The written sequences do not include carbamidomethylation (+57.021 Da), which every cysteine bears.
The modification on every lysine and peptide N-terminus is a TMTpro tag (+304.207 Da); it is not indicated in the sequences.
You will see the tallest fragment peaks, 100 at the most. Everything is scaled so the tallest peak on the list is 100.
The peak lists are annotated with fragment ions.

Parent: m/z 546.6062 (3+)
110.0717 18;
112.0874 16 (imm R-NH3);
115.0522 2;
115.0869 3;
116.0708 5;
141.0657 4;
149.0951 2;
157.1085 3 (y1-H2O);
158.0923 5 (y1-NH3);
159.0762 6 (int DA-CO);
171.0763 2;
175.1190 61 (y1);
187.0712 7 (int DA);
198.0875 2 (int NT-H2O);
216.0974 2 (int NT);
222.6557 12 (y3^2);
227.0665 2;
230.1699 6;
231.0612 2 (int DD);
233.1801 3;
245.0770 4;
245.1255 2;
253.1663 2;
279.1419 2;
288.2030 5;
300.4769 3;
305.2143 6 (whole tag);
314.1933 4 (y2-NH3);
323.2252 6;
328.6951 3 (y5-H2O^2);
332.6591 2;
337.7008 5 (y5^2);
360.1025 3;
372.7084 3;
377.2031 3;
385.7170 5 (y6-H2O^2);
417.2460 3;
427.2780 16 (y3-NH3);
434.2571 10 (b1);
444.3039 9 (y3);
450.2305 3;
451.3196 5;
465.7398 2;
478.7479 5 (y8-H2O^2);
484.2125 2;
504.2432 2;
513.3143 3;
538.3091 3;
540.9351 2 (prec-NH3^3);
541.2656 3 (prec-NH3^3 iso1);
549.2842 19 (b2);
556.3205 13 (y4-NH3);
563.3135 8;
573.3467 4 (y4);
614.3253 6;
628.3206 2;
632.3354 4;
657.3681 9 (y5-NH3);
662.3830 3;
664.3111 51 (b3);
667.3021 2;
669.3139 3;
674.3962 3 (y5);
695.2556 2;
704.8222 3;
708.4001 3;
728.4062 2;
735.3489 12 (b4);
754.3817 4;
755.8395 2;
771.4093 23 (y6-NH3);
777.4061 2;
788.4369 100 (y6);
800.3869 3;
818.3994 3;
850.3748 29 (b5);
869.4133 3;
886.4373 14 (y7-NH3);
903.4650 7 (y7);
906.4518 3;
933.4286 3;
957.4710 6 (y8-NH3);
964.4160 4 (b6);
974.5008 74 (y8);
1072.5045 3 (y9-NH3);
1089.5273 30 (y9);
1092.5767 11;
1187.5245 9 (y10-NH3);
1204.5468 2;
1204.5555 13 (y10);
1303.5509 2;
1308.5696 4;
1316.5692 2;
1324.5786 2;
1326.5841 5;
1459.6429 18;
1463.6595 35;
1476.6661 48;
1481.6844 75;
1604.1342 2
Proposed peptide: EDDADNTELRR
Estimated probability: 0.99
Modifications: only the fixed ones; Chemical formula: C59[13C]7H109N19[15N]2O27; Precursor mass error: -0.6 ppm; Matched intensity: 62%; Source protein: CDKN2A-interacting protein (CDKN2AIP, A0A9F2NH22); Organism: Python bivittatus; Neutral mass: 1636.797 Da

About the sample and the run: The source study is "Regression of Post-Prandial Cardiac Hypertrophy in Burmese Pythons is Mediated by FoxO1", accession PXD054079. The sample analysed here came from Python bivittatus. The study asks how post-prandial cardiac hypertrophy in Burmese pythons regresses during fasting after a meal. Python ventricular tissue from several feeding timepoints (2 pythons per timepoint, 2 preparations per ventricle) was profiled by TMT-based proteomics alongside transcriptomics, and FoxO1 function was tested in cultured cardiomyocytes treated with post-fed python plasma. Experimental condition: material: heart ventricle tissue; mixed: pooled feeding timepoints (TMT multiplex). The digesting enzyme was trypsin. MS/MS acquired on Q Exactive HF-X. Fragment peaks have been charge-reduced to 1+ wherever their charge could be determined.